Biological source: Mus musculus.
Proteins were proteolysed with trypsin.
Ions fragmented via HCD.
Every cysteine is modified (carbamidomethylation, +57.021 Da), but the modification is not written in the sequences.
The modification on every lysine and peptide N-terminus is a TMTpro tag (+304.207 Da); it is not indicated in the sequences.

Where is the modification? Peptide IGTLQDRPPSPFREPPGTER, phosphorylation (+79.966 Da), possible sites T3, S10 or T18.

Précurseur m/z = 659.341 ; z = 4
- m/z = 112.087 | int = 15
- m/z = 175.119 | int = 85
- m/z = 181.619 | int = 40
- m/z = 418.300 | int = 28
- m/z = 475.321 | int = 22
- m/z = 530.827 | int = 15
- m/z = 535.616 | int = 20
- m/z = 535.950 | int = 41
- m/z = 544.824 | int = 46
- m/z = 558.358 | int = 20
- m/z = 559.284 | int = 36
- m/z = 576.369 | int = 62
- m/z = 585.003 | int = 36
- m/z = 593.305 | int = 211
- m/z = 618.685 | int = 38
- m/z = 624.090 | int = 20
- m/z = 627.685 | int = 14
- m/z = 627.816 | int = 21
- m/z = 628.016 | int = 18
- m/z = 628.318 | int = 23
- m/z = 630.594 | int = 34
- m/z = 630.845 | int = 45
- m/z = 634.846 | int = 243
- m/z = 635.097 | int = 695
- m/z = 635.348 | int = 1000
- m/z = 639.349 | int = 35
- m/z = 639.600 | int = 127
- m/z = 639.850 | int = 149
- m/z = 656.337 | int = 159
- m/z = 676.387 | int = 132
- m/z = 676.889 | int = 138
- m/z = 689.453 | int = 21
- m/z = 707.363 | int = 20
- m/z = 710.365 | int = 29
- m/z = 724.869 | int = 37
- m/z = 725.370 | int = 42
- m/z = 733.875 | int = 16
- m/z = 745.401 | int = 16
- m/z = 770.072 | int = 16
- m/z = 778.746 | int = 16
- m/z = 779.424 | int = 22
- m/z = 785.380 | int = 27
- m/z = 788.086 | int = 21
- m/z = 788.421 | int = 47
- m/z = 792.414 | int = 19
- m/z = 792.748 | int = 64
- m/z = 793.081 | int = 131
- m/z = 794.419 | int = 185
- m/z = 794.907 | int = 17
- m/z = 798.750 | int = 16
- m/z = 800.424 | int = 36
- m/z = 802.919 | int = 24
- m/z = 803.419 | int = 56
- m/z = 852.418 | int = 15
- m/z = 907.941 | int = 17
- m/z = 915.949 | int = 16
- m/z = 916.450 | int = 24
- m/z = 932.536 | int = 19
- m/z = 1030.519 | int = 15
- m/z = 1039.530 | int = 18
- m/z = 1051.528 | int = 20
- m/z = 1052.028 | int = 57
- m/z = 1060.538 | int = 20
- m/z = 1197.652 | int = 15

So it is S10: IGTLQDRPPS[+79.9663]PFREPPGTER. When tested against b7^2 at 544.824, b3 at 576.369 and b4 at 689.453, the placement at S10 holds and the placement at T3 does not. ion(s): y10^2 at 593.305, y6 at 656.337 and b10^2 at 725.370 | fits: S10 | does not fit: T18.

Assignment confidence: 0.99
Ion assignments: 112.087 = immonium R-NH3, 175.119 = y1, 418.300 = b1, 475.321 = b2, 544.824 = b7^2, 558.358 = b3-H2O, 559.284 = y5, 576.369 = b3, 593.305 = y10^2, 627.816 = y11-H3PO4^2, 628.318 = y11-H3PO4^2+i, 634.846 = precursor-H3PO4^4, 635.097 = precursor-H3PO4^4+i, 635.348 = precursor-H3PO4^4+2i, 656.337 = y6, 676.387 = b10-H3PO4^2, 676.889 = b10-H3PO4^2+i, 689.453 = b4, 724.869 = y13-H3PO4^2, 725.370 = b10^2, 785.380 = y7, 802.919 = y14-H3PO4^2, 932.536 = b6